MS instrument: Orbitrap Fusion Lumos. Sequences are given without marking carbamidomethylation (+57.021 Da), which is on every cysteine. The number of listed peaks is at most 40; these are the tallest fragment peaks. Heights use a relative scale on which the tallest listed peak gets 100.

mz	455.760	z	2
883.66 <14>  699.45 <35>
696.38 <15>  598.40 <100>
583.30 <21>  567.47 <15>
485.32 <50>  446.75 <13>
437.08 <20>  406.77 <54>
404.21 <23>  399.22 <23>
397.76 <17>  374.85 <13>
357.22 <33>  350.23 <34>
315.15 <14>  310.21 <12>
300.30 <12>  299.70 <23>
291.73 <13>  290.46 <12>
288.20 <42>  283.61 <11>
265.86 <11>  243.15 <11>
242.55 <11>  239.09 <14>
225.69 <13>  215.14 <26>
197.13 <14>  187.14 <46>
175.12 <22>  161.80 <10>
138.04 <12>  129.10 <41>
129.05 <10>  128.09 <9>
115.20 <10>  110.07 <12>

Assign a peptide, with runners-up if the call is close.
LTLKS(+79.97)IR
Confidence: near certain

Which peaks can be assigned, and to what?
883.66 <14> [?]  699.45 <35> [y6-H3PO4]
696.38 <15> [y5]  598.40 <100> [y5-H3PO4]
583.30 <21> [y4]  567.47 <15> [?]
485.32 <50> [y4-H3PO4]  446.75 <13> [precursor-H2O(2+)]
437.08 <20> [?]  406.77 <54> [precursor-H3PO4(2+)]
404.21 <23> [?]  399.22 <23> [y6(2+)]
397.76 <17> [?]  374.85 <13> [?]
357.22 <33> [y3-H3PO4]  350.23 <34> [y6-H3PO4(2+)]
315.15 <14> [?]  310.21 <12> [b3-H2O]
300.30 <12> [?]  299.70 <23> [y5-H3PO4(2+)]
291.73 <13> [?]  290.46 <12> [?]
288.20 <42> [y2]  283.61 <11> [?]
265.86 <11> [?]  243.15 <11> [?]
242.55 <11> [?]  239.09 <14> [?]
225.69 <13> [?]  215.14 <26> [b2]
197.13 <14> [b2-H2O]  187.14 <46> [a2]
175.12 <22> [y1]  161.80 <10> [?]
138.04 <12> [?]  129.10 <41> [?]
129.05 <10> [?]  128.09 <9> [?]
115.20 <10> [?]  110.07 <12> [?]

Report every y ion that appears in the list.
y1, y2, y4, y5 and y6.

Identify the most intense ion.
The peak at m/z 598.40 is the ion y5-H3PO4, which here means the last 5 residues (LKSIR), charge 1+ after loss of phosphoric acid.